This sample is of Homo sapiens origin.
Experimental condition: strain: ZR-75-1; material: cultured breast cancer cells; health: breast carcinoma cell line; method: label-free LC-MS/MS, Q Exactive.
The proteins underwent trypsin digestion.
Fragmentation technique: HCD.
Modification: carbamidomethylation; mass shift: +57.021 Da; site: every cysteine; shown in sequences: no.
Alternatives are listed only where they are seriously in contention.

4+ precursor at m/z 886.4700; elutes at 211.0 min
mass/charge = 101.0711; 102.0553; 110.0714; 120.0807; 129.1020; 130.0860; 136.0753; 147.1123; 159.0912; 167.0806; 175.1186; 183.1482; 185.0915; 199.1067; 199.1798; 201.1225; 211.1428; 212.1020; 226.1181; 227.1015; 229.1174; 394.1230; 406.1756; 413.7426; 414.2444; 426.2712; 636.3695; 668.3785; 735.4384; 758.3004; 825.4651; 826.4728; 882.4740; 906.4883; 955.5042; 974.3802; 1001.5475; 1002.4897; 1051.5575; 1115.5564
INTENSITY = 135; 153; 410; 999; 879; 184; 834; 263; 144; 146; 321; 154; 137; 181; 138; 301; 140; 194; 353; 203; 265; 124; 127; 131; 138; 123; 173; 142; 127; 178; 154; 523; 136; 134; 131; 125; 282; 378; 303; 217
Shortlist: {"DKPNPQLIYDDEIPSLKIEDTVFHVFDKVK": "weak, 60%"}
Marked peaks: 101.0711 Q immonium | 102.0553 E immonium | 110.0714 H immonium | 120.0807 F immonium | 129.1020 y1-H2O+ | 130.0860 y1-NH3+ | 136.0753 Y immonium | 147.1123 y1+ | 167.0806 internal PS-H2O | 183.1482 internal IP-CO | 185.0915 internal PS | 201.1225 internal SL | 211.1428 internal IP | 212.1020 internal PN | 226.1181 b2-H2O+ | 227.1015 b2-NH3+ | 394.1230 internal YDD | 426.2712 internal PSLK | 636.3695 y5+ | 735.4384 y6+ | 1001.5475 y17++ | 1051.5575 b9-H2O+